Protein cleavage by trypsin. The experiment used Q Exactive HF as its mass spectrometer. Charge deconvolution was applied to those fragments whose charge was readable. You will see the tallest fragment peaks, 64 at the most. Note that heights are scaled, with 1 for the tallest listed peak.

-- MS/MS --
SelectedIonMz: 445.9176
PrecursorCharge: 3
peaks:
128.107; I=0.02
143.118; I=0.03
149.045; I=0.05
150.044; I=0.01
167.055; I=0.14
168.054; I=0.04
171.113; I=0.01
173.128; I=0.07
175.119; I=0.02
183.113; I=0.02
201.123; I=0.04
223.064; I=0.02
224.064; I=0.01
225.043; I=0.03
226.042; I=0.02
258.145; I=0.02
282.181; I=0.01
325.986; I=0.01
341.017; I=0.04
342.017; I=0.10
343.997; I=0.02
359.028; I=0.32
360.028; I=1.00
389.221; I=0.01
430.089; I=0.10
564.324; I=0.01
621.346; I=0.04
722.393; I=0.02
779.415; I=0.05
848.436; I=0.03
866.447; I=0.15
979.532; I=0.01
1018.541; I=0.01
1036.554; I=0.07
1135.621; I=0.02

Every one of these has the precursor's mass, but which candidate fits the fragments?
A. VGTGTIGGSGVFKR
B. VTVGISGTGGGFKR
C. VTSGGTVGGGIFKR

The peptide is VTVGISGTGGGFKR (B). The counts of b and y ions that match are 2 for A, 10 for B and 3 for C.

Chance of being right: 99%
Peak annotations: 173.128: a2, 175.119: y1, 183.113: b2-H2O, 201.123: b2, 258.145: int. TVG, 282.181: b3-H2O, 564.324: y5, 621.346: y6, 722.393: y7, 779.415: y8, 848.436: y9-H2O, 866.447: y9, 979.532: y10, 1018.541: y11-H2O, 1036.554: y11, 1135.621: y12